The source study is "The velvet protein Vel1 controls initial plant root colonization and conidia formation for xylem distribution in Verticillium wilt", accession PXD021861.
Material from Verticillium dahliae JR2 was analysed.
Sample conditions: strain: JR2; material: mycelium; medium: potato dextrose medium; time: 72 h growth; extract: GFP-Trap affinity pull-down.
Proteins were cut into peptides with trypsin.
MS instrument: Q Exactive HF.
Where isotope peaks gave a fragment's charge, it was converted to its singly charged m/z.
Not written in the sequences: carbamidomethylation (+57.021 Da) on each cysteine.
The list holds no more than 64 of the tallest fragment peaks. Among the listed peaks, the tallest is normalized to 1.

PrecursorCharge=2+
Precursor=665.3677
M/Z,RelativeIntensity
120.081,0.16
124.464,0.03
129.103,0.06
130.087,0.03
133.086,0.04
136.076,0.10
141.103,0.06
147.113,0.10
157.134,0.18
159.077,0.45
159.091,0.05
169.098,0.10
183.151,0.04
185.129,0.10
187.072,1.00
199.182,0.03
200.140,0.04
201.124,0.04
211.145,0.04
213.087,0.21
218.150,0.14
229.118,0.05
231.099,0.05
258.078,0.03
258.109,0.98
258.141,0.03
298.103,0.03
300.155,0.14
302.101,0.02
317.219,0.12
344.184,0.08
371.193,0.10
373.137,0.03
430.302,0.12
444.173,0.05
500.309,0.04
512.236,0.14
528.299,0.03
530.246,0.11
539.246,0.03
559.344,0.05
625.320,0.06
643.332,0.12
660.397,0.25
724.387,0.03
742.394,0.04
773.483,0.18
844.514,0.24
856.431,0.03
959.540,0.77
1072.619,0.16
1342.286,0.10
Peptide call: DAAIDALTEIVAK (prob. 0.99)
Molecular formula: C58H100N14O21
Monoisotopic mass: 1328.7187 Da
Error: +1.6 ppm
Backbone bonds with an ion: 11 of 12
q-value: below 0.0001
Observed mass: 1328.721 Da
Residues whose order the peaks leave open: D1-A2
Identified fragments:
187.072: b2
258.109: b3
959.540: y9
159.077: a2
660.397: y6
844.514: y8
213.087: TE-H2O internal
157.134: AI-CO internal
773.483: y7
1072.619: y10
218.150: y2
300.155: AID internal
317.219: y3
430.302: y4
371.193: b4
147.113: y1
185.129: AI internal
344.184: LTE internal
129.103: y1-H2O
231.099: TE internal
229.118: ID internal
559.344: y5
201.124: y2-NH3
200.140: y2-H2O
528.299: y10-NH3²⁺
130.087: y1-NH3
539.246: b6-H2O